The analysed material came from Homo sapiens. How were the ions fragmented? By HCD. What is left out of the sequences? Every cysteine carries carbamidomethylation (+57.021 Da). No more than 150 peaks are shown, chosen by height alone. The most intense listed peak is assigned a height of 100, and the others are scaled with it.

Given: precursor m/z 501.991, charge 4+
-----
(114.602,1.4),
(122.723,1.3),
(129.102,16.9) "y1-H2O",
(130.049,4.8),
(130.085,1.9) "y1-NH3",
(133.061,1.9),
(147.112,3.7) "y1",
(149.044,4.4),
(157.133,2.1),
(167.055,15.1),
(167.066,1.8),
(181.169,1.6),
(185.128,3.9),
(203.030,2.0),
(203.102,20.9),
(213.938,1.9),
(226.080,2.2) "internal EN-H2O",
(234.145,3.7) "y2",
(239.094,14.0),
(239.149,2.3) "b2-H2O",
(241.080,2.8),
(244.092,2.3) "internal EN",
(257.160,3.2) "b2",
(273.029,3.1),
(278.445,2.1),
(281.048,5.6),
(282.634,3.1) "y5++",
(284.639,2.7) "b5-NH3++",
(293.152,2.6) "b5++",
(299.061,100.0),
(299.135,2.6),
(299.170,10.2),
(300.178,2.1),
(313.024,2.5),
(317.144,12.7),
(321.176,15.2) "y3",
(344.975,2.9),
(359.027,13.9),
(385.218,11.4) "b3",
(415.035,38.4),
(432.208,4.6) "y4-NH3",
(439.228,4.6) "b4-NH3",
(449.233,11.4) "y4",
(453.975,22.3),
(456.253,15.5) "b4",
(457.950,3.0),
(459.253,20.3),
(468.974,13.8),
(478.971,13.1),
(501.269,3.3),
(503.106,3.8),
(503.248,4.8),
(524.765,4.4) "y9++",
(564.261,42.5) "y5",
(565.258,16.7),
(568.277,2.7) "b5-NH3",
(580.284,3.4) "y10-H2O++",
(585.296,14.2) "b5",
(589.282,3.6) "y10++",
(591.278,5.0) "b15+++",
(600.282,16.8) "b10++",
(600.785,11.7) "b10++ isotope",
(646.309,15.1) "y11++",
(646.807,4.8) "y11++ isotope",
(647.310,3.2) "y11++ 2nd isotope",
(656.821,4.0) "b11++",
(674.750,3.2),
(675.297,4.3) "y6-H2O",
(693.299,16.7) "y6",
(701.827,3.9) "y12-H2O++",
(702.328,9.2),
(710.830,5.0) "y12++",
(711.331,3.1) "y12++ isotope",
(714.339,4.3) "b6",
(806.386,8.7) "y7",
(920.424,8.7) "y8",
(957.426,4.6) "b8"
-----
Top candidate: KQQAEENEKNLEDQSSK
Estimated probability: 99%
Could also be: -
Modifications: none
Formula: C80H133N25O35
Calculated monoisotopic mass: 2003.9396 Da
Explained intensity: 43%
Bonds covered: 15 of 16
Protein match: Raftlin (RFTN1, Q14699)
Taxon: Homo sapiens
Measured neutral mass: 2003.935 Da